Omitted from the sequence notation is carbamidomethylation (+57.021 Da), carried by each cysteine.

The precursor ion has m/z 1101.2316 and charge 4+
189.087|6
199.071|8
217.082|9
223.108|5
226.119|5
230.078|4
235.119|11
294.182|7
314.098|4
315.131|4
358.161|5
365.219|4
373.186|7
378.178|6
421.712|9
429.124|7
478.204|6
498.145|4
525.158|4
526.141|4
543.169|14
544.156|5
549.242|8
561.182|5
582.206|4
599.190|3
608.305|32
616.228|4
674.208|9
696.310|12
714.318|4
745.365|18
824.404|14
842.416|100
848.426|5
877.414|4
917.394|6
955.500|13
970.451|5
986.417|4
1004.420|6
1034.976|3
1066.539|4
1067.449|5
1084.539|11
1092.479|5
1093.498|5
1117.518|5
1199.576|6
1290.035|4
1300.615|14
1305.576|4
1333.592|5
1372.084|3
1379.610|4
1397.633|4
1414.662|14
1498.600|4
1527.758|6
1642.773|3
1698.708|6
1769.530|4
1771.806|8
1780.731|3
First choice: ESDDNMSLNSDRDESISESYDKLEDINTDELPHGGEAFK
Probability correct: 0.90
Mods: none
Chemical formula: C181H277N49O77S
Calculated mass: 4400.8987 Da
Bonds covered: 15 of 38
Source protein: Nucleoporin NUP159 (NUP159, P40477)
Observed mass: 4400.897 Da
Residues whose order the peaks leave open: E1-S2, D3-N5, M6-L23, G34-E36, F38-K39
Peak assignments:
189.087|6 [a2]
199.071|8 [b2-H2O]
217.082|9 [b2]
223.108|5 [none]
226.119|5 [none]
230.078|4 [int DN]
235.119|11 [int PH]
294.182|7 [y2]
314.098|4 [b3-H2O]
315.131|4 [int GGEA]
358.161|5 [int LED]
365.219|4 [y3]
373.186|7 [y7++]
378.178|6 [none]
421.712|9 [y8++]
429.124|7 [b4-H2O]
478.204|6 [int PHGGE]
498.145|4 [none]
525.158|4 [none]
526.141|4 [none]
543.169|14 [b5-H2O]
544.156|5 [b5-NH3]
549.242|8 [int PHGGEA]
561.182|5 [b5]
582.206|4 [none]
599.190|3 [none]
608.305|32 [y6]
616.228|4 [none]
674.208|9 [b6-H2O]
696.310|12 [none]
714.318|4 [none]
745.365|18 [y7]
824.404|14 [y8-H2O]
842.416|100 [y8]
848.426|5 [none]
877.414|4 [y16-H2O++]
917.394|6 [none]
955.500|13 [y9]
970.451|5 [none]
986.417|4 [none]
1004.420|6 [none]
1034.976|3 [none]
1066.539|4 [y10-H2O]
1067.449|5 [none]
1084.539|11 [y10]
1092.479|5 [none]
1093.498|5 [none]
1117.518|5 [none]
1199.576|6 [y11]
1290.035|4 [none]
1300.615|14 [y12]
1305.576|4 [none]
1333.592|5 [none]
1372.084|3 [none]
1379.610|4 [none]
1397.633|4 [none]
1414.662|14 [y13]
1498.600|4 [none]
1527.758|6 [y14]
1642.773|3 [y15]
1698.708|6 [none]
1769.530|4 [none]
1771.806|8 [y16]
1780.731|3 [b31++]

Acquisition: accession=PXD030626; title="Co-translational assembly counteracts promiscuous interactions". The sample was taken from Saccharomyces cerevisiae. Sample conditions: material: affinity pull-down eluate. The enzyme used for digestion was trypsin. Instrument = Orbitrap Fusion Lumos. Where isotope peaks gave a fragment's charge, it was converted to its singly charged m/z.